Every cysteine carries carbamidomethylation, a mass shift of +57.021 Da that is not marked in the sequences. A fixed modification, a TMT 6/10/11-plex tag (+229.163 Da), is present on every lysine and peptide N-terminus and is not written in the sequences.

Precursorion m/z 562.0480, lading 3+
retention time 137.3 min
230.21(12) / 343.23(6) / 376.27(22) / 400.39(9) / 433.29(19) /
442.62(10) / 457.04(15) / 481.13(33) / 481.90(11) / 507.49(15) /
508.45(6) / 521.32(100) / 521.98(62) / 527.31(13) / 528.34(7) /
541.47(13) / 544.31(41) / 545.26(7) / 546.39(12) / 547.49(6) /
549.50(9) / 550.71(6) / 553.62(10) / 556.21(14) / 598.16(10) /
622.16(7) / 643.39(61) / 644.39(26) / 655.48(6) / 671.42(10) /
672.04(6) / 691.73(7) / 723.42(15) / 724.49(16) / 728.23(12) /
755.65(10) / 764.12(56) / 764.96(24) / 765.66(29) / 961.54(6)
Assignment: LVKLEPGLK
Confidence: very high
Could also be: n/a
Mods: only the fixed ones
Molecular formula: C71[13C]12H145N14[15N]3O18
Monoisotopic mass: 1683.1267 Da
Precursor mass error: -2.7 ppm
Matched intensity: 37%
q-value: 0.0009
From protein: Hydroxyacylglutathione hydrolase, mitochondrial (Hagh, O35952)
Protein positions: 115-123
Protein's organism: Rattus norvegicus
Order not fixed by the main ion series: G7-L8
Fragment matches:
- 521.32: b5++
- 643.39: y4
- 644.39: y4 isotope
- 376.27: y1
- 457.04: b4++
- 556.21: prec-H2O+++
- 546.39: y3
- 671.42: y8++
- 400.39: b3++
- 622.16: y7++
- 343.23: b1

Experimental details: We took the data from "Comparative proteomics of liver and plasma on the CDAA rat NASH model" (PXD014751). Material from Rattus norvegicus was analysed. The sample: strain: Han Wistar (RjHan:WI); time: 12 weeks on diet; diet: CDAA and CSAA animals mixed in one TMT plex. The protein sample was treated with trypsin for digestion. Spectra were recorded on Orbitrap Fusion Lumos using CID fragmentation. Fragment m/z values are accurate only to about 0.5.